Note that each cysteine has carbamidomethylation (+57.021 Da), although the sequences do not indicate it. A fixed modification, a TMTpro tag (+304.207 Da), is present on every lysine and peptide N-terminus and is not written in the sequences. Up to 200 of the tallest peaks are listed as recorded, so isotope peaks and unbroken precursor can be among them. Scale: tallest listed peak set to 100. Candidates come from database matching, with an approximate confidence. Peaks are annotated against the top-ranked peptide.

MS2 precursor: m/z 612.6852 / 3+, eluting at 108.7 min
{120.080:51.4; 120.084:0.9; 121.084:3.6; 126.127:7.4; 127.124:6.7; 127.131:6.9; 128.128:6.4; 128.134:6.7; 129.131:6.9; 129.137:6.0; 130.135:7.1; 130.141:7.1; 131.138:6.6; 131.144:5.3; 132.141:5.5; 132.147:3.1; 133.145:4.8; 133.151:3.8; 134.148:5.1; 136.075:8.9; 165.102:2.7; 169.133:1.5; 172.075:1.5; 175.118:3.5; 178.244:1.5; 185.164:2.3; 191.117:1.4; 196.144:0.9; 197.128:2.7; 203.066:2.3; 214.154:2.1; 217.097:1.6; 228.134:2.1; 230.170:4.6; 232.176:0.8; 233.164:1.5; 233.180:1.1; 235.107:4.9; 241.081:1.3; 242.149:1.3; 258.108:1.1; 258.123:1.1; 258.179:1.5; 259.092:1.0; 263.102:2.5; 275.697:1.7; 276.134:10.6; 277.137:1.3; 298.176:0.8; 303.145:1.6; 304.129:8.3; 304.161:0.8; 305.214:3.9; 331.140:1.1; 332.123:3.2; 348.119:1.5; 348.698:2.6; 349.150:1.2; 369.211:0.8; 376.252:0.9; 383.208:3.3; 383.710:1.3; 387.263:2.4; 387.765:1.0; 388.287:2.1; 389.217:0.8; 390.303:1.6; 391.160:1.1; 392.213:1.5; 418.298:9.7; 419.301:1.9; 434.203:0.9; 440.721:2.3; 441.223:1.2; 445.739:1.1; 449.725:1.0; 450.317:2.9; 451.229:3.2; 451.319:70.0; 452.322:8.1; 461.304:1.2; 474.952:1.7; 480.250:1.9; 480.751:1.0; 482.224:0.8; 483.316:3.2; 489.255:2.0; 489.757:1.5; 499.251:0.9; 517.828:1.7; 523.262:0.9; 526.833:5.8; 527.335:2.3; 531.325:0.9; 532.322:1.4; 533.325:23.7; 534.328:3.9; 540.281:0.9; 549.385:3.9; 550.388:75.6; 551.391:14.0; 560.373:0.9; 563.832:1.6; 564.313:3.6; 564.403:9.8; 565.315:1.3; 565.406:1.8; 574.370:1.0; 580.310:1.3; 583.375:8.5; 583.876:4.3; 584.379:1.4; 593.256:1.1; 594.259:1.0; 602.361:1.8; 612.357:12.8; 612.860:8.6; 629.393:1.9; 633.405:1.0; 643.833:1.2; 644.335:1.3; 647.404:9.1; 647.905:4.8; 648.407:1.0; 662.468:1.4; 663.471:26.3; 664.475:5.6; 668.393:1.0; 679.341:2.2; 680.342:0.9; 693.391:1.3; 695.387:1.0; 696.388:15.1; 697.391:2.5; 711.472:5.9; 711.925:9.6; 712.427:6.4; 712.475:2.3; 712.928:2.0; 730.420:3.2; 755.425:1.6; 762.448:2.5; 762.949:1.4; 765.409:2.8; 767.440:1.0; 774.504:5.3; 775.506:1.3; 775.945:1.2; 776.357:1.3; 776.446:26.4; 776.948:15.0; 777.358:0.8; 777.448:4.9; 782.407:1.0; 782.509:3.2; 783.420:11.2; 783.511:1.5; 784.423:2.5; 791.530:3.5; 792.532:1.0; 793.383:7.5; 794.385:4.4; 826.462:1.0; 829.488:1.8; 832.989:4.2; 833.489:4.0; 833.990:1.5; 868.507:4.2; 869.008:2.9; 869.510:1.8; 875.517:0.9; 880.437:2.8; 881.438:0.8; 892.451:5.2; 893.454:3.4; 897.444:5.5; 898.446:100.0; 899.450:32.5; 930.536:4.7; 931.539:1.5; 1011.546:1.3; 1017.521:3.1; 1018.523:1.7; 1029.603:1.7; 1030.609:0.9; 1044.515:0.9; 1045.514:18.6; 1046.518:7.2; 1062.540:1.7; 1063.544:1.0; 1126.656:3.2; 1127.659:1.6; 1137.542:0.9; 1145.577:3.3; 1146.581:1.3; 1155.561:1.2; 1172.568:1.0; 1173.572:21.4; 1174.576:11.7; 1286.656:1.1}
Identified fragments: 120.080 = immonium F; 121.084 = immonium F isotope; 126.127 = reporter; 127.124 = reporter; 127.131 = reporter; 128.128 = reporter; 128.134 = reporter; 129.131 = reporter; 129.137 = reporter; 130.135 = reporter; 130.141 = reporter; 131.138 = reporter; 131.144 = reporter; 132.141 = reporter; 132.147 = reporter; 133.145 = reporter; 133.151 = reporter; 134.148 = reporter; 136.075 = immonium Y; 203.066 = int. SD; 214.154 = int. QI-CO; 235.107 = int. DF-CO; 242.149 = int. QI; 263.102 = int. DF; 275.697 = y2++; 276.134 = int. FQ; 277.137 = int. FQ isotope; 305.214 = intact tag; 389.217 = int. FQI; 390.303 = a1+; 391.160 = int. DFQ; 418.298 = b1+; 419.301 = b1+ isotope; 451.319 = y1+; 452.322 = y1+ isotope; 533.325 = b2+; 534.328 = b2+ isotope; 550.388 = y2+; 551.391 = y2+ isotope; 663.471 = y3+; 664.475 = y3+ isotope; 668.393 = a3+; 696.388 = b3+; 697.391 = b3+ isotope; 755.425 = a4+; 765.409 = b4-H2O+; 774.504 = y4-NH3+; 775.506 = y4-NH3+ isotope; 783.420 = b4+; 784.423 = b4+ isotope; 791.530 = y4+; 792.532 = y4+ isotope; 880.437 = b5-H2O+; 881.438 = b5-H2O+ isotope; 898.446 = b5+; 899.450 = b5+ isotope; 1017.521 = a6+; 1018.523 = a6+ isotope; 1045.514 = b6+; 1046.518 = b6+ isotope; 1145.577 = a7+; 1146.581 = a7+ isotope; 1155.561 = b7-H2O+; 1173.572 = b7+; 1174.576 = b7+ isotope; 1286.656 = b8+
Shortlist:
  LDYSDFQIVK, 0.99
Modified residues: only the fixed ones | Molecular formula: C73[13C]14H136N14[15N]4O24 | Precursor error: +0.6 ppm | Cleavages seen: 9 of 9 | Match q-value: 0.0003 | Source protein: Acylphosphatase-1 (ACYP1, P07311) | Protein positions: 90-99 | Precursor neutral mass: 1835.034 Da

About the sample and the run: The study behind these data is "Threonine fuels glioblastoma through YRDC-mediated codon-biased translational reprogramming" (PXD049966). The biological material was derived from Homo sapiens. Conditions of this sample: strain: GSC456; material: glioblastoma stem cells; health: glioblastoma; fraction: 04. Enzyme used for proteolysis: trypsin. Fragment spectra were generated by HCD and measured on Orbitrap Fusion Lumos.